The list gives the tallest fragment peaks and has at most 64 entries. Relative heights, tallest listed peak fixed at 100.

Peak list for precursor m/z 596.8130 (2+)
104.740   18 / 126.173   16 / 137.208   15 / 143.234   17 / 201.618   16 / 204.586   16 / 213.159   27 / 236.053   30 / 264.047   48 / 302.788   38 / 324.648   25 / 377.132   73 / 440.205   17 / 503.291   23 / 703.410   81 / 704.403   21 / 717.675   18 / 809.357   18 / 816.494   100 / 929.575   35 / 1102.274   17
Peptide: NC[Methylthio]IISLVTQR
Est. probability: 0.90
Other possibilities: none close
Modified residues: methylthio (MMTS) blocking on C2
Monoisotopic mass: 1191.6104 Da
Error: +0.9 ppm
Order not shown by the fragments: N1-C2, S5-L6, V7-R10
Peaks accounted for: 816.494 y7, 703.410 y6, 377.132 b3, 264.047 b2, 929.575 y8, 236.053 a2, 213.159 int LV, 503.291 y4

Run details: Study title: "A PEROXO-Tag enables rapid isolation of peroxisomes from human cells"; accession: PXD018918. Biological source: Homo sapiens. The study introduces a peroxisome-targeted 3XHA epitope tag (PEROXO-Tag) and an anti-HA immunoprecipitation workflow for rapid isolation of peroxisomes from HEK293T cells, characterised by proteomics. Recorded for this sample: strain: HEK293T; material: whole-cell lysate; extract: none (whole-cell digest); pool: Control-PEROXO and HA-PEROXO cells combined, high pH fractionated. Digest: trypsin. The measurements were made on Q Exactive HF-X.